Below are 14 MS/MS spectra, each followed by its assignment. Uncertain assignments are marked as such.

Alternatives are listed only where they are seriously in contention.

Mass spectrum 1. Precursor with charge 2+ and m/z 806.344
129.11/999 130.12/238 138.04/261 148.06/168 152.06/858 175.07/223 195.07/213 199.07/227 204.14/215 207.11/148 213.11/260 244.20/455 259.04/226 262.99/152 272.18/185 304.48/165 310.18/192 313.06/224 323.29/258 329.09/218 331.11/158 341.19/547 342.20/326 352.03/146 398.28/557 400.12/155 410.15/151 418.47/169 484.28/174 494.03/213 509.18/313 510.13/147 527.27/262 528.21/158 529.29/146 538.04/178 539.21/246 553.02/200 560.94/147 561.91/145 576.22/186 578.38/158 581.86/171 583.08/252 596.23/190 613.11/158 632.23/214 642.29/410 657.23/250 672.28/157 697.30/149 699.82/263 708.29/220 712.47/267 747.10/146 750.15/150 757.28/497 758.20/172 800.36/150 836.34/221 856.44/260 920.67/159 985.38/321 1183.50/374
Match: DSKS[Phospho]EETLDEGPPK
Assignment confidence: 95%
Calculated monoisotopic mass: 1610.6713 Da
Measured neutral mass: 1610.673 Da
Fragment annotation: {"y(1)-H2O": 129.11, "a(2)": 175.07, "y(2)": 244.20, "b(3)-H2O": 313.06, "y(3)-H2O": 323.29, "b(3)": 331.11, "y(3)": 341.19, "y(4)": 398.28, "b(4)-H3PO4": 400.12, "y(5)": 527.27, "y(6)": 642.29, "y(13)-H3PO4^2": 699.82, "precursor-H3PO4^2": 757.28, "y(8)": 856.44, "y(9)": 985.38, "y(11)-H3PO4": 1183.50}

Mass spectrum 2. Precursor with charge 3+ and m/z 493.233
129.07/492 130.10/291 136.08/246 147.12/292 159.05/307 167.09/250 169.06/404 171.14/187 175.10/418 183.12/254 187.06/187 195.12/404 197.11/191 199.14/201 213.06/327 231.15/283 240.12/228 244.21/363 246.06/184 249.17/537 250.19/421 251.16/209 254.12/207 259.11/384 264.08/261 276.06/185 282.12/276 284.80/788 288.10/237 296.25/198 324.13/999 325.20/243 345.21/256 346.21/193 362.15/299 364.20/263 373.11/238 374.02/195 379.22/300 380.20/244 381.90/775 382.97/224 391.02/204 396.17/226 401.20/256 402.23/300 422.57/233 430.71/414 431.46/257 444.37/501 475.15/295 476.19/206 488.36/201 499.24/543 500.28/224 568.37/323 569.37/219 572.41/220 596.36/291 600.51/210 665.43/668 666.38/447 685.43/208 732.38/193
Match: EFGGVGAPPS[Phospho]PGVAR
Assignment confidence: 99%
Calculated monoisotopic mass: 1476.6762 Da
Measured neutral mass: 1476.677 Da
Fragment annotation: {"y(1)": 175.10, "y(2)": 246.06, "a(2)": 249.17, "y(3)": 345.21, "b(4)-H2O or y(7)-H2O^2": 373.11, "y(8)-H3PO4^2 or y(7)^2": 381.90, "b(4)": 391.02, "y(4)": 402.23, "y(8)^2": 430.71, "y(5)": 499.24, "y(5) M+1": 500.28}

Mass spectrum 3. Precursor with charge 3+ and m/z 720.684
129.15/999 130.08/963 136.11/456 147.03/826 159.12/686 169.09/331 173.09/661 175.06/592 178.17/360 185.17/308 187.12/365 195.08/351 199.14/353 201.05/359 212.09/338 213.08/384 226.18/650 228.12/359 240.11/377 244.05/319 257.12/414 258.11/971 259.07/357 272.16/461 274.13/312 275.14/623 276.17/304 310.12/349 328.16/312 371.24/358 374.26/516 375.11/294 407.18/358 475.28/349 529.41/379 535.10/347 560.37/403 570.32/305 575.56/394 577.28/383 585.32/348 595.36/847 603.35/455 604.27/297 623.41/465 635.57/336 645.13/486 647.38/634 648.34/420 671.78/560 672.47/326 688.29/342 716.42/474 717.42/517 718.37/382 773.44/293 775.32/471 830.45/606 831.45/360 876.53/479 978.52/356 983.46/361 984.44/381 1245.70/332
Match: KPTEFIGGVS[Phospho]STTQSWVQK
Assignment confidence: 50%
Competing matches: KPTEFIGGVSS[Phospho]TTQSWVQK, probability 30%; KPTEFIGGVSST[Phospho]TQSWVQK, probability 15%
Positional isomers that this scan does not fully resolve.
Measured neutral mass: 2159.030 Da
Fragment annotation for the leading candidate: {"y(1)-H2O": 129.15, "y(1)": 147.03, "imm. W": 159.12, "b(2)": 226.18, "y(2)": 275.14, "y(3)": 374.26, "y(4)": 560.37, "b(5)-H2O": 585.32, "b(5)": 603.35, "y(5)": 647.38, "precursor-H3PO4^3": 688.29, "b(6)": 716.42, "b(7)": 773.44, "y(6)": 775.32, "b(8)": 830.45, "b(8) M+1": 831.45, "y(7)": 876.53}

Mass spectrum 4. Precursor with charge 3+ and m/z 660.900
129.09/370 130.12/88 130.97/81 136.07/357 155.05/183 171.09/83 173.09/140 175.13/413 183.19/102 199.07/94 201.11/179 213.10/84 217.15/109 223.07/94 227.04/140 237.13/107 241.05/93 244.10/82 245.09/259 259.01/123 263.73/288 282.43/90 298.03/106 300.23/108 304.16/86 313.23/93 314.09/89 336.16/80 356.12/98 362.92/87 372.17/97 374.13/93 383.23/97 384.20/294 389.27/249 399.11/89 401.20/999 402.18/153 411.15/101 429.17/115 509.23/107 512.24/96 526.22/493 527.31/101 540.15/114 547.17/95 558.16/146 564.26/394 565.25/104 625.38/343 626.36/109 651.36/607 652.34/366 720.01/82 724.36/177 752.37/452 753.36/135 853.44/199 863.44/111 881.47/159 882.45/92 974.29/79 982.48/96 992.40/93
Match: EADEEDS[Phospho]DEETSYPER
Assignment confidence: 99%
Calculated monoisotopic mass: 1979.6793 Da
Measured neutral mass: 1979.678 Da
Fragment annotation: {"imm. Y": 136.07, "a(2)": 173.09, "y(1)": 175.13, "b(2)": 201.11, "y(2)": 304.16, "b(6)-H2O^2": 336.16, "y(3)-H2O": 383.23, "y(3)-NH3": 384.20, "y(3)": 401.20, "y(3) M+1": 402.18, "y(4)": 564.26, "y(4) M+1": 565.25, "y(5)": 651.36, "y(12)-H3PO4^2": 720.01, "y(6)": 752.37, "y(6) M+1": 753.36, "y(7)-H2O": 863.44, "y(7)": 881.47, "y(7) M+1": 882.45}

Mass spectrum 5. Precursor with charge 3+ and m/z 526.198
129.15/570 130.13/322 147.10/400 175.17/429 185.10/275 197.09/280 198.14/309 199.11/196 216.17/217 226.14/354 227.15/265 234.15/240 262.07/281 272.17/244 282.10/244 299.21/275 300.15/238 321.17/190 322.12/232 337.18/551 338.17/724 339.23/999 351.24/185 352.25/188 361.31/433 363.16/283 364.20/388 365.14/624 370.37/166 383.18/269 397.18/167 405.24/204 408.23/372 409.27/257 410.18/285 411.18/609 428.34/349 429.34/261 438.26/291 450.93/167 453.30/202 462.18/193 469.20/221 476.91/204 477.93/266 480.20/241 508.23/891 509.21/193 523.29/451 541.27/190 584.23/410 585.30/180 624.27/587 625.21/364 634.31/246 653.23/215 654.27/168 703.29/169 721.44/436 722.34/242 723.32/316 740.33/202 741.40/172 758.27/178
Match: SSS[Phospho]HDFDPTDSSSK
Assignment confidence: 55%
Competing matches: SS[Phospho]SHDFDPTDSSSK, probability 25%; S[Phospho]SSHDFDPTDSSSK, probability 15%
Positional isomers that this scan does not fully resolve.
Measured neutral mass: 1575.572 Da
Fragment annotation for the leading candidate: {"y(1)-H2O": 129.15, "y(1)": 147.10, "b(2)": 175.17, "y(2)-H2O": 216.17, "y(2)": 234.15, "y(3)": 321.17, "b(6)-H3PO4^2": 322.12, "y(7)^2": 361.31, "y(4)": 408.23, "b(8)-H3PO4^2": 428.34, "y(5)": 523.29, "y(6)": 624.27, "y(7)": 721.44, "y(7) M+1": 722.34, "b(7)-H3PO4": 758.27}

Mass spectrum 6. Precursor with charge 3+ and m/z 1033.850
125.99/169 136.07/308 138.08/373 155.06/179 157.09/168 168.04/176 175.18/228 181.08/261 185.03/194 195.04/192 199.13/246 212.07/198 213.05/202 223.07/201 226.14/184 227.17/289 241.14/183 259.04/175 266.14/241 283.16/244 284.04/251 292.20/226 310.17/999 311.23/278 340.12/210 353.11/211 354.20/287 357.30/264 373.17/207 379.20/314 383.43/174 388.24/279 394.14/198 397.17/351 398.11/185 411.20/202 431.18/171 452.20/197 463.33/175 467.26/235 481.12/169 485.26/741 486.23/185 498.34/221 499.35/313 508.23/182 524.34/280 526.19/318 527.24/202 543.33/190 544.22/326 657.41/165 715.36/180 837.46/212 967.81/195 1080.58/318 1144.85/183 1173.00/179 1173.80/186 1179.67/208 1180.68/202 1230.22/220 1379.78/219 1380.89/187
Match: no confident match
Measured neutral mass: 3098.528 Da

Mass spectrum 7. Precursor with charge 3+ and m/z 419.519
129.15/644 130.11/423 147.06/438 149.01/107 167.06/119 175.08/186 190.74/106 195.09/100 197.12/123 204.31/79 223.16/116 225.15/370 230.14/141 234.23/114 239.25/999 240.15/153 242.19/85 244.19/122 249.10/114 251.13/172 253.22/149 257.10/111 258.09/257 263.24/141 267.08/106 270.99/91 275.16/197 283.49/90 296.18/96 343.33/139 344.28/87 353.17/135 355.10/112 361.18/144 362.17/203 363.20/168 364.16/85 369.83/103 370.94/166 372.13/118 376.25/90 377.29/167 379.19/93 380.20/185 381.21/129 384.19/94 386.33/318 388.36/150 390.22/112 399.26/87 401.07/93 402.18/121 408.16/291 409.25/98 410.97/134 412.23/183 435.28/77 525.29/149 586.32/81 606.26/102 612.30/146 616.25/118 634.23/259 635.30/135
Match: HSGGS[Phospho]PEHLQK
Assignment confidence: 75%
Competing matches: HS[Phospho]GGSPEHLQK, probability 20%
Positional isomers that this scan does not fully resolve.
Measured neutral mass: 1255.535 Da
Fragment annotation for the leading candidate: {"y(1)-H2O": 129.15, "y(1)": 147.06, "a(2)": 197.12, "b(5)-H3PO4^2": 204.31, "b(2)": 225.15, "y(2)": 275.16, "y(6)^2": 376.25, "b(8)-H3PO4^2": 386.33, "b(5)-H3PO4": 408.16, "b(5)-H3PO4 M+1": 409.25, "b(8)^2": 435.28, "y(4)": 525.29, "b(7)-H3PO4": 634.23, "b(7)-H3PO4 M+1": 635.30}

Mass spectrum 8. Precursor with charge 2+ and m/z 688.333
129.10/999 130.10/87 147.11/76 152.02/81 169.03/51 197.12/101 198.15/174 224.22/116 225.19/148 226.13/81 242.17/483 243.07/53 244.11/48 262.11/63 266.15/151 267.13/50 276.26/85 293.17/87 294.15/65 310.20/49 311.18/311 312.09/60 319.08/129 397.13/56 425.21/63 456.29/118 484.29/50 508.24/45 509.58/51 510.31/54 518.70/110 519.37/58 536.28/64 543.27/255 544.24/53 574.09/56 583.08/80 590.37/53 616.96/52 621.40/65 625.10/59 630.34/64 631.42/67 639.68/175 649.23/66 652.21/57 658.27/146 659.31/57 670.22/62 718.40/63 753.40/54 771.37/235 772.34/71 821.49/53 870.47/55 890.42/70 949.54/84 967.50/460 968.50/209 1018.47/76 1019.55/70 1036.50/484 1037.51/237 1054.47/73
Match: LKS[Phospho]PVLDSHGDK
Assignment confidence: 99%
Calculated monoisotopic mass: 1374.6544 Da
Measured neutral mass: 1374.651 Da
Fragment annotation: {"y(1)-H2O": 129.10, "y(1)": 147.11, "b(2)-H2O": 224.22, "b(2)-NH3": 225.19, "b(2)": 242.17, "y(2)": 262.11, "b(3)-H3PO4": 311.18, "y(3)": 319.08, "y(4)": 456.29, "y(9)^2": 484.29, "y(10)-H3PO4^2": 518.70, "y(5)": 543.27, "y(5) M+1": 544.24, "y(11)-H3PO4^2": 583.08, "precursor-H3PO4^2": 639.68, "y(6)": 658.27, "y(6) M+1": 659.31, "b(6)": 718.40, "y(7)-H2O": 753.40, "y(7)": 771.37, "y(7) M+1": 772.34, "y(8)": 870.47, "y(9)-H2O": 949.54, "y(9)": 967.50, "y(9) M+1": 968.50, "y(10)-H3PO4": 1036.50, "y(10)-H3PO4 M+1": 1037.51}

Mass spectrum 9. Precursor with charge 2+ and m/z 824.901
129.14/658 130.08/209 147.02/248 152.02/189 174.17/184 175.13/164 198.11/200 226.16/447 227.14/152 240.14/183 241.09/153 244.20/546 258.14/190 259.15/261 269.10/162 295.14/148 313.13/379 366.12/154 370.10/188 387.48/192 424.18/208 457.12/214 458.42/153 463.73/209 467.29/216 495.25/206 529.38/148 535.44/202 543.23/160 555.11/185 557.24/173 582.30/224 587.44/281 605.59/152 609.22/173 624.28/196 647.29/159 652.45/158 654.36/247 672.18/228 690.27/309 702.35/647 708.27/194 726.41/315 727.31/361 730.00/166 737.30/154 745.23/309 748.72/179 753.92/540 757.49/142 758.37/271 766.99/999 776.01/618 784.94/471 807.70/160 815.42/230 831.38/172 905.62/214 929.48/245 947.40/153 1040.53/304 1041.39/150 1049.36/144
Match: ERTEADLPKPTS[Phospho]PK
Assignment confidence: 90%
Competing matches: ERTEADLPKPT[Phospho]SPK, probability 5%
Positional isomers that this scan does not fully resolve.
Calculated monoisotopic mass: 1647.7869 Da
Measured neutral mass: 1647.787 Da
Fragment annotation for the leading candidate: {"y(1)-H2O": 129.14, "y(1)": 147.02, "y(2)-H2O": 226.16, "y(2)": 244.20, "a(2)": 258.14, "b(2)-NH3": 269.10, "y(3)-H3PO4": 313.13, "b(3)-NH3": 370.10, "y(4)-NH3": 495.25, "b(5)": 587.44, "y(5)": 609.22, "b(12)-H3PO4^2": 654.36, "b(6)": 702.35, "y(6)": 737.30, "precursor-H3PO4^2": 776.01, "b(7)": 815.42, "y(8)-H2O": 929.48, "y(8)": 947.40, "b(9)": 1040.53, "b(9) M+1": 1041.39}

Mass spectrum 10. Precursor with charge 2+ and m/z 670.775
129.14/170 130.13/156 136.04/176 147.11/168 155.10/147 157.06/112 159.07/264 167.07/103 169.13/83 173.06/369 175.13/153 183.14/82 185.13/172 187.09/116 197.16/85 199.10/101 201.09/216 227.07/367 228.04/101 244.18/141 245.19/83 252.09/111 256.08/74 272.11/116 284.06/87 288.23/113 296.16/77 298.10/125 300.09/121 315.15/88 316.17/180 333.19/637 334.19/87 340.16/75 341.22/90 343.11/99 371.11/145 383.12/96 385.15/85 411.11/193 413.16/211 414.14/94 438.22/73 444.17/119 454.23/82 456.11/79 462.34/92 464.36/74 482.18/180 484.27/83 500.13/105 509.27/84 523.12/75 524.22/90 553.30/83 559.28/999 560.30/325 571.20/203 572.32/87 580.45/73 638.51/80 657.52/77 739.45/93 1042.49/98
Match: AEDS[Phospho]DAIPEWK
Assignment confidence: 99%
Calculated monoisotopic mass: 1339.5333 Da
Measured neutral mass: 1339.535 Da
Fragment annotation: {"y(1)-H2O": 129.14, "y(1)": 147.11, "imm. W": 159.07, "a(2)": 173.06, "b(2)-H2O": 183.14, "b(2)": 201.09, "b(3)-H2O": 298.10, "y(2)-H2O": 315.15, "b(3)": 316.17, "y(2)": 333.19, "b(4)-H3PO4": 385.15, "y(3)": 462.34, "y(8)-H3PO4^2": 464.36, "b(5)-H3PO4": 500.13, "y(4)": 559.28, "y(4) M+1": 560.30, "b(6)-H3PO4": 571.20, "b(6)-H3PO4 M+1": 572.32, "y(9)-H3PO4": 1042.49}

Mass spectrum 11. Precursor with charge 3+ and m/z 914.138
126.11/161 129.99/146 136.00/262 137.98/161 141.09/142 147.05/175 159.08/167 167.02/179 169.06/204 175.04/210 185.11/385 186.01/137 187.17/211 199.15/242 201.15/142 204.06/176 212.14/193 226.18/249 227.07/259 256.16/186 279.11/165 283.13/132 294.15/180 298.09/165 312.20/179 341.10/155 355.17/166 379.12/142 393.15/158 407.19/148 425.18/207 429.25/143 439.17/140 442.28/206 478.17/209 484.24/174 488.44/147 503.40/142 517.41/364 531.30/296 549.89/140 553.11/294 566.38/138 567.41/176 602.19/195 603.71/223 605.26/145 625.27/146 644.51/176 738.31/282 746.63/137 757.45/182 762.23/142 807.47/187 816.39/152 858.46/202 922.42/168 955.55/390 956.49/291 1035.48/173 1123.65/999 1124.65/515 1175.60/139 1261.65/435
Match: none found
Measured neutral mass: 2739.392 Da

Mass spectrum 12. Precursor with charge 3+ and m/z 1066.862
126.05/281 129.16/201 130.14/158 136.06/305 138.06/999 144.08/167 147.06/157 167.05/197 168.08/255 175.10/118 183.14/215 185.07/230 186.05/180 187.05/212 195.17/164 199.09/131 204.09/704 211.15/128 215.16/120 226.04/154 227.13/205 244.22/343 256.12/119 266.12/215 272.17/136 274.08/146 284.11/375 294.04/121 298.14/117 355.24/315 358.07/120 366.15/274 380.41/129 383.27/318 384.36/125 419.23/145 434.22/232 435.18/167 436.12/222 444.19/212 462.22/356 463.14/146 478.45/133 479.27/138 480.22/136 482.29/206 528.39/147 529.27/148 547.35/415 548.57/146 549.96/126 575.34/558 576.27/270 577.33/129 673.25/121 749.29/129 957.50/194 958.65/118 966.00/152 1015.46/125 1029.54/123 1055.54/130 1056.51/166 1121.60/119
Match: unknown
Measured neutral mass: 3197.564 Da

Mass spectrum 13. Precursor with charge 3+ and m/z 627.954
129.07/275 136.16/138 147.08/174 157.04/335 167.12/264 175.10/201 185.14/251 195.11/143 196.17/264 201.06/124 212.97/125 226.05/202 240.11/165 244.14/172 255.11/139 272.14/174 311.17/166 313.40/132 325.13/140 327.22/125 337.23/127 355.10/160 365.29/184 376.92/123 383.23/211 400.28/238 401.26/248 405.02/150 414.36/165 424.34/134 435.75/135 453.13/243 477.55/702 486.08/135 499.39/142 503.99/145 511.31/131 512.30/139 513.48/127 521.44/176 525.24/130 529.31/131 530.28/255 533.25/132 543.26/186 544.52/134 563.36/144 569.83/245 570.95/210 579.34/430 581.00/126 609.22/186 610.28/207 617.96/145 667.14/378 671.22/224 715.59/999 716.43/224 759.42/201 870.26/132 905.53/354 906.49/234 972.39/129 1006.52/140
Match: TS[Phospho]PSPPTQTPHQEAAPR
Assignment confidence: 55%
Competing matches: TSPS[Phospho]PPTQTPHQEAAPR, probability 35%; T[Phospho]SPSPPTQTPHQEAAPR, probability 10%
Positional isomers that this scan does not fully resolve.
Measured neutral mass: 1880.840 Da
Fragment annotation for the leading candidate: {"y(1)-H2O": 157.04, "y(1)": 175.10, "y(2)-NH3": 255.11, "y(2)": 272.14, "b(4)-H3PO4": 355.10, "y(4)": 414.36, "b(4)": 453.13, "y(13)^3": 477.55, "y(9)^2": 503.99, "y(5)-H2O": 525.24, "y(5)": 543.26, "y(12)^2": 667.14, "y(6)": 671.22, "y(13)^2": 715.59, "y(8)": 905.53, "y(8) M+1": 906.49, "y(9)": 1006.52}

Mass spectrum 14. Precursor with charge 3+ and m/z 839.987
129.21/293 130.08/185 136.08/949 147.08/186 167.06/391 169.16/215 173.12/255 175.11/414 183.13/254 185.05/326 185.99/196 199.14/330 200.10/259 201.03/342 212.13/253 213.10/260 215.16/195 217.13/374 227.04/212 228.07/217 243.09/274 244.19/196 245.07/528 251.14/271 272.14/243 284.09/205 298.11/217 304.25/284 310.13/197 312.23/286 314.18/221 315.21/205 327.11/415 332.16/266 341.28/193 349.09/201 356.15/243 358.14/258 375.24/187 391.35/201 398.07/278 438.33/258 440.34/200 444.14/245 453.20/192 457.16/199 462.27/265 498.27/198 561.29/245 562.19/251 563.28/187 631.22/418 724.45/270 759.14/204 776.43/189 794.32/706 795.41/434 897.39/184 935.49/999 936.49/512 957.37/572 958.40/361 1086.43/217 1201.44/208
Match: EMDESLANLSEDEYYS[Phospho]EEER
Assignment confidence: 98%
Calculated monoisotopic mass: 2516.9414 Da
Measured neutral mass: 2516.939 Da
Fragment annotation: {"imm. Y": 136.08, "y(1)": 175.11, "y(3)^2": 217.13, "b(2)-H2O": 243.09, "y(2)": 304.25, "b(3)-H2O": 358.14, "y(4)": 562.19, "y(5)-H3PO4": 631.22, "b(7)": 776.43, "y(6)-H3PO4": 794.32, "y(6)-H3PO4 M+1": 795.41, "y(7)-H3PO4": 957.37, "y(7)-H3PO4 M+1": 958.40, "y(8)-H3PO4": 1086.43, "y(9)-H3PO4 or b(11)-H2O": 1201.44}

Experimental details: Material from Mus musculus was analysed. The instrument in this experiment was Orbitrap Fusion Lumos. The fragment scans are low resolution (about ±0.5 m/z).